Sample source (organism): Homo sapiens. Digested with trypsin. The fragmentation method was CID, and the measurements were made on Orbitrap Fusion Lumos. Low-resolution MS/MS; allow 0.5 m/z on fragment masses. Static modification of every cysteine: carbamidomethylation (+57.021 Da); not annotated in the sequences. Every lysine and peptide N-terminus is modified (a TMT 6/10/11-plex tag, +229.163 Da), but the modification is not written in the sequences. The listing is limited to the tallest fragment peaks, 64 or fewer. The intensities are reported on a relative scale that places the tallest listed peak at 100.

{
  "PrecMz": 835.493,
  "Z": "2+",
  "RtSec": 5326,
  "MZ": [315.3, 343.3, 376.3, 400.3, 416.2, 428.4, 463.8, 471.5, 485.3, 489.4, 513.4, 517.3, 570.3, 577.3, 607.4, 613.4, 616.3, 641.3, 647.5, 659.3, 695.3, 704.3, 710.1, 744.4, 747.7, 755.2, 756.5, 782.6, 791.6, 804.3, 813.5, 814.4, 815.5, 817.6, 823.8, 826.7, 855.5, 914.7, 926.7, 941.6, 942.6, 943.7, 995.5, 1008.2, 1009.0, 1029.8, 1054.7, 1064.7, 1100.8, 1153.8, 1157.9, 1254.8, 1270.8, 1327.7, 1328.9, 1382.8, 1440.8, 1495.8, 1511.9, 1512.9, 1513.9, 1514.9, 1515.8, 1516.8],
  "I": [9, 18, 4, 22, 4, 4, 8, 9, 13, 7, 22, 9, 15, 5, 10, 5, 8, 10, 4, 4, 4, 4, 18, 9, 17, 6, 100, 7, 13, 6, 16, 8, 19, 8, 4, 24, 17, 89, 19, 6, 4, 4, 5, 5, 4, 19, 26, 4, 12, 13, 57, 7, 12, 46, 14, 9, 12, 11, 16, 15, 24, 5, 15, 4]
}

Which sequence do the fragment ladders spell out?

The neutral mass calculated from the precursor m/z 835.493 and charge 2+ is 1668.971 Da.

Series: y; read from: C-terminus; start: water plus a proton (19.018):
y? 416.2: +397.2 = a stretch of undetermined residues
y? 517.3: +101.1 = T
y? 616.3: +99.0 = V
y? 744.4: +128.1 = Q
y? 815.5: +71.1 = A
y? 914.7: +99.2 = V
y? 1029.8: +115.1 = D
y? 1100.8: +71.0 = A
y? 1157.9: +57.1 = G
y? 1270.8: +112.9 = L/I
y? 1327.7: +56.9 = G
MH+ - last y ion: 342.3 = L/I with the terminal +229.16

b series from the N-terminal end, starting value H+ (1.007):
b1 343.3: +342.3 = L/I with the terminal +229.16
b2 400.3: +57.0 = G
b3 513.4: +113.1 = L/I
b4 570.3: +56.9 = G
b5 641.3: +71.0 = A
b6 756.5: +115.2 = D
b7 855.5: +99.0 = V
b8 926.7: +71.2 = A
b9 1054.7: +128.0 = Q
b10 1153.8: +99.1 = V
b11 1254.8: +101.0 = T
b? 1382.8: +128.0 = a gap, perhaps Q, or A + G
b? 1495.8: +113.0 = L/I
Gap between the last b ion and the whole peptide (MH+, less water): 156.2 = R

Putting the steps together: LGLGADVAQVT(128.0 Da)LR. This is not a full sequence. L = Leu or Ile.

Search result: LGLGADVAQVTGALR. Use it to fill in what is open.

GA accounts for the 128.0 gap (calc. 128.059).
Whole peptide: calculated 1668.973 Da, measured 1668.971.

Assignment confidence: almost certain, 99%
Assigned peaks: 416.2 y4; 517.3 y5; 616.3 y6; 744.4 y7; 815.5 y8; 914.7 y9; 1029.8 y10; 1100.8 y11; 1157.9 y12; 1270.8 y13; 1327.7 y14; 343.3 b1; 400.3 b2; 513.4 b3; 570.3 b4; 641.3 b5; 756.5 b6; 855.5 b7; 926.7 b8; 1054.7 b9; 1153.8 b10; 1254.8 b11; 1382.8 b13; 1495.8 b14; 315.3 a1; 485.3 a3; 613.4 a5; 826.7 p-H2O++; 1328.9 y14 13C